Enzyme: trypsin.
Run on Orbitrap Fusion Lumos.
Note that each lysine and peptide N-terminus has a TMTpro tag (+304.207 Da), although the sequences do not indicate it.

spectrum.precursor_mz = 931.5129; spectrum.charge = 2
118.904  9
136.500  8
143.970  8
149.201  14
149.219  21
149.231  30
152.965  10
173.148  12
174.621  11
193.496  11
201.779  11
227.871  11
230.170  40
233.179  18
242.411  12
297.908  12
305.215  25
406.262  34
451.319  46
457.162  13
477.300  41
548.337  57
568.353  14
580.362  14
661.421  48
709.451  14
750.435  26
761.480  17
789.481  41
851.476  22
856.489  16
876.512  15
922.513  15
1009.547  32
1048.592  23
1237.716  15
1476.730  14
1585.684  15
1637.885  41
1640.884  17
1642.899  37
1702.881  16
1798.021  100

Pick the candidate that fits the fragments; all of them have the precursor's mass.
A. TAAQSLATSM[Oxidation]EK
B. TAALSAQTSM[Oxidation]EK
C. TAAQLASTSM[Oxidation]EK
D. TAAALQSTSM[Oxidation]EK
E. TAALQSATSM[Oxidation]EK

Select E (TAALQSATSM[Oxidation]EK). Matched b and y ions per candidate: 7 for A, 7 for B, 7 for C, 6 for D and 9 for E.

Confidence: 0.99
Assignments:
whole tag: 305.215
b1+: 406.262
y1+: 451.319
b2+: 477.300
b3+: 548.337
y2+: 580.362
b4+: 661.421
y4-CH4SO+: 750.435
a5+: 761.480
b5+: 789.481
y5-CH4SO+: 851.476
b6+: 876.512
precursor-H2O++: 922.513
y7-CH4SO+: 1009.547
b8+: 1048.592